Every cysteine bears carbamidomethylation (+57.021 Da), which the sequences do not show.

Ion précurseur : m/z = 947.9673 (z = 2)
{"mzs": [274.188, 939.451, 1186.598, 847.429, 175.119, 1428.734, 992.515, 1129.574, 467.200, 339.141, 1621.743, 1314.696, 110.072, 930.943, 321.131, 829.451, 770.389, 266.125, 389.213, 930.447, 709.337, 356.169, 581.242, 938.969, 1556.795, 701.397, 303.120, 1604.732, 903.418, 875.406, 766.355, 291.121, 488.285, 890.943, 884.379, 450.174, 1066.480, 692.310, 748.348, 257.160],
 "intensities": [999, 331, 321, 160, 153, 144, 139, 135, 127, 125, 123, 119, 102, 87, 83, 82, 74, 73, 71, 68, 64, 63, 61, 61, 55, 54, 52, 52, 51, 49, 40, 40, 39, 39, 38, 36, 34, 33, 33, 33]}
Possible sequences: {"NSHQNKGHYQNVVDVR": "99%"}
Theoretical neutral mass: 1893.9194 Da
Mass error: +0.3 ppm
Matched intensity: 91%
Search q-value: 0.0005
Residues the ladder does not order: N11-V12
Assigned peaks:
  175.119 y1
  274.188 y2
  389.213 y3
  488.285 y4
  701.397 y6
  829.451 y7
  992.515 y8
  1129.574 y9
  1186.598 y10
  1314.696 y11
  1428.734 y12
  1556.795 y13
  847.429 y14++
  890.943 y15++
  339.141 b3
  467.200 b4
  581.242 b5
  709.337 b6
  766.355 b7
  903.418 b8
  1066.480 b9
  1621.743 b14
  257.160 y2-NH3
  770.389 y13-NH3++
  321.131 b3-H2O
  450.174 b4-NH3
  692.310 b6-NH3
  748.348 b7-H2O
  1604.732 b14-NH3
  938.969 parent-H2O++
  939.451 parent-NH3++
  266.125 int HQ
  110.072 H immonium

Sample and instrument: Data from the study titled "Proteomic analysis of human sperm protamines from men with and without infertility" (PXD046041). Derived from Homo sapiens. The sample: material: sperm; extract: acid-extracted protamines, gel bands of protamine 1 and 2. The peptides result from digestion with trypsin. The instrument in this experiment was Orbitrap Fusion Lumos.